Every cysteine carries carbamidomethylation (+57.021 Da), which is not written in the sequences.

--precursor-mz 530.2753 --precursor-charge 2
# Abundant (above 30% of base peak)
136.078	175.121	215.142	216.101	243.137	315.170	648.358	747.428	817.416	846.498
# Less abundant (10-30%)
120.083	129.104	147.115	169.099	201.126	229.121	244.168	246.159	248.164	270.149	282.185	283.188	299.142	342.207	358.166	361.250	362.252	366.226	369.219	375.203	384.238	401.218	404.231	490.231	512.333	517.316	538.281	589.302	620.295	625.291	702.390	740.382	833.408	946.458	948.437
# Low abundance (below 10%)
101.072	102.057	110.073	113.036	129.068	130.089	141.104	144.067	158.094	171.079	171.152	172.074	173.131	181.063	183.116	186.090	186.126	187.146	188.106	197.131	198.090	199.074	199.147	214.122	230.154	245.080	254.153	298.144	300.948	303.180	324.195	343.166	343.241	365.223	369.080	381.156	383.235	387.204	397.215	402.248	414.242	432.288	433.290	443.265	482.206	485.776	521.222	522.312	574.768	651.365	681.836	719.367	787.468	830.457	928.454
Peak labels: 102.057 [Imm-E], 158.094 [y1-NH3+], 175.121 [y1+], 215.142 [a2+], 243.137 [b2+], 246.159 [y2+], 358.166 [b3+], 375.203 [y3+], 490.231 [y4+], 589.302 [y5+], 702.390 [y6+], 817.416 [y7+], 928.454 [y8-H2O+], 946.458 [y8+]
First choice: IEDLVDEAR
Probability: 99%
Modified residues: none
Calculated mass: 1058.5244 Da
Bond coverage: 8 of 8
Source protein: TIGR00282 family metallophosphoesterase (RAK27_06455, A0AAW9JUN1)
Organism: Carnobacterium maltaromaticum
Order taken from the database: none

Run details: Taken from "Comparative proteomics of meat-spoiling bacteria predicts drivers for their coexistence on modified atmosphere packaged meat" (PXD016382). Sample details: material: bacterial cells; medium: meat simulation medium; time: exponential growth phase. The enzyme used for digestion was trypsin. Mass spectrometer: Q Exactive HF-X. Fragmentation method: HCD.